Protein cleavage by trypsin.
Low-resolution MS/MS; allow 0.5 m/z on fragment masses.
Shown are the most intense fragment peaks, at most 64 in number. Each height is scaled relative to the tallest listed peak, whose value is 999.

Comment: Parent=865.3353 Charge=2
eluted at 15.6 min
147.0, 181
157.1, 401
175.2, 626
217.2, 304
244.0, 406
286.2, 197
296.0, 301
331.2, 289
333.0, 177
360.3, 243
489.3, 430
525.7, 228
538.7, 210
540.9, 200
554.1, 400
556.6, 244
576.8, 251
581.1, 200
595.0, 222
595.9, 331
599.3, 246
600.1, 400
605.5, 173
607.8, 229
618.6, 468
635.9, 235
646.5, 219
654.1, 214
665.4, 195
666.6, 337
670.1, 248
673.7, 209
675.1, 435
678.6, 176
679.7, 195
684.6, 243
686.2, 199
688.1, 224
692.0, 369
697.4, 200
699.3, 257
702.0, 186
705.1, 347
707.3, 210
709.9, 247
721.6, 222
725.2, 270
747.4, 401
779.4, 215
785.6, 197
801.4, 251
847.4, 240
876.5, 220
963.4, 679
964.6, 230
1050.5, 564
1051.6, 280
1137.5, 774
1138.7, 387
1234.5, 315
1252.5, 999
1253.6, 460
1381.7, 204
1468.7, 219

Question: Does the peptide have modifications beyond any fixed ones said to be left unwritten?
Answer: None to report.

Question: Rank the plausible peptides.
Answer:
1) SSSSEDSSSEEEEGQR | 99%

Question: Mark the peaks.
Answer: y(1) = 175.2 | y(3) = 360.3 | y(4) = 489.3 | y(6) = 747.4 | y(7) = 876.5 | y(8) = 963.4 | y(9) = 1050.5 | y(9)++ = 525.7 | y(10) = 1137.5 | y(11) = 1252.5 | y(12) = 1381.7 | y(13) = 1468.7 | y(2)-NH3 = 286.2 | b(4)-H2O = 331.2 | a(2) = 147.0 | b(2)-H2O or y(1)-H2O = 157.1 | y(8) isotope = 964.6 | y(9) isotope = 1051.6 | y(10) isotope = 1138.7 | y(11) isotope = 1253.6

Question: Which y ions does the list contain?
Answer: y1, y3, y4, y6, y7, y8, y9, y10, y11, y12 and y13.